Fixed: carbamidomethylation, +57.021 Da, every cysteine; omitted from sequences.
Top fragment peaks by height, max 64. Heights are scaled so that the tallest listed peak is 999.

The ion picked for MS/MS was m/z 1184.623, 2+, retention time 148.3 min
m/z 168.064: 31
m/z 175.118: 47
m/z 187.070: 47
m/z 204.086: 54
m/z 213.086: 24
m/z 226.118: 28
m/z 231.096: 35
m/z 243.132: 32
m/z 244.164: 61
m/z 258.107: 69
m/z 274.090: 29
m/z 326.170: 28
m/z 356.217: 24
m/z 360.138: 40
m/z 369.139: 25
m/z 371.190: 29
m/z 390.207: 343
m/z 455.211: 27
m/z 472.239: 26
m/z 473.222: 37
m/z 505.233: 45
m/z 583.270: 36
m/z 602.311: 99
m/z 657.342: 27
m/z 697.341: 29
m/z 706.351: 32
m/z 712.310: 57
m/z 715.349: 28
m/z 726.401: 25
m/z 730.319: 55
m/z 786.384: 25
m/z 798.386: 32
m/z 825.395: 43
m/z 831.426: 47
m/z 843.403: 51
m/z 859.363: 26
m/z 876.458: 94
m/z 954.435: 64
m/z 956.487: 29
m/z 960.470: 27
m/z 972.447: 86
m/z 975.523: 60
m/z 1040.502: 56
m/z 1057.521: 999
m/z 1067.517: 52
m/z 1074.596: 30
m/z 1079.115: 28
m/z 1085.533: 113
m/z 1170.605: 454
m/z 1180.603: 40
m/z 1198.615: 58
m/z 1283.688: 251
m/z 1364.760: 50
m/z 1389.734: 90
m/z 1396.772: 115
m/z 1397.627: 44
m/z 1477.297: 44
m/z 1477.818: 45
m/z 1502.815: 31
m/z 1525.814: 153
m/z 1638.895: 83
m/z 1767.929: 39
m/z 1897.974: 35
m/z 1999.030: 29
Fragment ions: y1 +R = 175.118, y4 +GSA = 390.207, y5 +D = 505.233, y8 +NVI = 831.426, y9 +E = 960.470, y10 +P = 1057.521, y11 +L = 1170.605, y12 +L = 1283.688, y13 +L = 1396.772, y14 +E = 1525.814, y15 +I = 1638.895, y16 +E = 1767.929, b2 +GE = 187.070, b3 +A = 258.107, b4 +L = 371.190, b5 +T = 472.239, b7 +EE = 730.319, b8 +I = 843.403, b9 +E = 972.447, b10 +L = 1085.533, b11 +L = 1198.615, y10-17 = 1040.502, b6-18 = 583.270, b7-18 = 712.310, b8-18 = 825.395, b9-18 = 954.435, b10-18 = 1067.517, b11-18 = 1180.603, TE-18 internal = 213.086, TE internal = 231.096, EI internal = 243.132, IEL internal = 356.217, TEE internal = 360.138, LTEE internal = 473.222
Match: GEALTEEIELLLPENVIDGSAR, probability 90%
PTMs: none
Formula: C102H170N26O38
Calculated mass: 2367.2169 Da
Order not fixed by the main ion series: G1-E2, N15-I17, G19-A21

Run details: Taxonomy: Sparus aurata. Recorded for this sample: material: skin mucus; treatment: hypoxia. Proteolysis was carried out with trypsin. Mass spectrometer used: Q Exactive.